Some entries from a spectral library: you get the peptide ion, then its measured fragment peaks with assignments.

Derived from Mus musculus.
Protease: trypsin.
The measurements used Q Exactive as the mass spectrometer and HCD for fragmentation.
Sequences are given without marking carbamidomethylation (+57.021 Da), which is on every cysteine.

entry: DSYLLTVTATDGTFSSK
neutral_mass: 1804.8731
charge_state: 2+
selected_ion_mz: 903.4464
mass_to_charge: [1844.544, 1843.981, 1327.691, 1312.786, 1299.601, 1214.595, 1200.186, 1113.558, 1014.476, 913.424, 842.395, 741.338, 669.256, 626.308, 392.182, 382.320, 366.130, 356.866, 348.119, 285.603, 278.361, 258.628, 249.170, 244.108, 236.025, 215.141, 172.117, 145.433, 136.076, 131.732]
RelativeIntensity: [31, 31, 33, 25, 26, 91, 25, 30, 100, 37, 26, 28, 23, 28, 20, 22, 41, 17, 39, 15, 20, 16, 20, 16, 20, 14, 16, 12, 46, 12]
assignment: [null, null, "y13+", null, null, "y12+", null, "y11+", "y10+", "y9+", "y8+", "y7+", null, "y6+", null, null, "b3+", null, "b3-H2O+", null, null, null, null, null, null, "internal LT", null, null, "imm Y", null]
Confidence in the match: 99%

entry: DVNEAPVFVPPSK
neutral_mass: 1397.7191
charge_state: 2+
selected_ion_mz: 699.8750
mass_to_charge: [1184.618, 1104.636, 1042.579, 1008.500, 1006.599, 941.537, 929.495, 909.532, 895.422, 892.487, 870.508, 831.420, 715.361, 691.391, 651.383, 605.841, 552.327, 527.320, 458.189, 428.251, 391.198, 344.198, 331.199, 329.145, 315.129, 300.156, 297.120, 278.114, 260.197, 244.093, 226.083, 215.104, 208.109, 197.129, 187.108, 169.098, 147.113, 141.102, 136.076, 129.102]
RelativeIntensity: [6, 6, 7, 4, 10, 9, 16, 10, 13, 4, 37, 6, 6, 6, 7, 10, 10, 8, 10, 100, 7, 10, 9, 12, 12, 15, 8, 34, 6, 26, 8, 9, 6, 11, 25, 26, 7, 7, 19, 13]
assignment: ["y11+", null, null, null, null, "y9+", null, null, null, null, "y8+", null, null, null, null, null, null, "y5+", "b4+", "y4+", null, "internal PVF", "y3+", "b3+", "internal NEA", null, "internal NEA-H2O", null, null, "internal NE", "internal NE-H2O", "b2+", null, "internal PV", "a2+", "internal AP", "y1+", "internal AP-CO", null, "y1-H2O+"]
Confidence in the match: 90%